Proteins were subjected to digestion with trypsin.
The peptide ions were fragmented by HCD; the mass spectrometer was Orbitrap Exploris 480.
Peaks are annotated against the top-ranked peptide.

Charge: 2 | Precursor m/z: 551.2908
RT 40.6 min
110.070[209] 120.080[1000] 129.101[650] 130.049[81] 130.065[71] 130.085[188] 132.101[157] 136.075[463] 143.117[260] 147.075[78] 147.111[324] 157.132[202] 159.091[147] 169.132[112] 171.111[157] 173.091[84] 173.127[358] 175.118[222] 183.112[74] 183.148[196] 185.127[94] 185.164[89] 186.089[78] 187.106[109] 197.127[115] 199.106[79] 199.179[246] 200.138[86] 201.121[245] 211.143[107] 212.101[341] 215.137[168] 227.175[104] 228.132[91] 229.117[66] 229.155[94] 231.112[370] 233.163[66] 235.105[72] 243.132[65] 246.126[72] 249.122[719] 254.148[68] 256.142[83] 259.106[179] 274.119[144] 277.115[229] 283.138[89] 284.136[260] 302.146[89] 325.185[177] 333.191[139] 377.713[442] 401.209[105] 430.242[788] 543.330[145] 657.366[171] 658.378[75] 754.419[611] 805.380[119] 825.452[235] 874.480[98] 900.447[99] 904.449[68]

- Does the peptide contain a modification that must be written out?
  Modifications to report: none.

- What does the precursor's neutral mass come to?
  1100.567 Da, which is the difference m/z − 1.00728 multiplied by 2.

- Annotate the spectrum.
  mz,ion
120.08,F immonium
430.24,y3+
249.12,a2+
129.10,y1-H2O+
754.42,y6+
377.71,y6++
212.10,int(PN)
147.11,y1+
284.14,int(PW)
825.45,y7+
277.12,b2+
183.15,int(LP-CO)
130.09,y1-NH3+
259.11,b2-H2O+
325.19,int(PNL)
657.37,y5+
159.09,W immonium
333.19,y2+
211.14,int(LP)
228.13,int(NL)
283.14,int(APN)
200.14,int(NL-CO)
256.14,int(PW-CO)

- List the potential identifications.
  * EFAPNLPWK	99%

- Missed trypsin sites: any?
  No, none.

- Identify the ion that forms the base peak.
  m/z 120.080 represents F immonium, namely the immonium ion of phenylalanine.

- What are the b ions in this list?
  b2.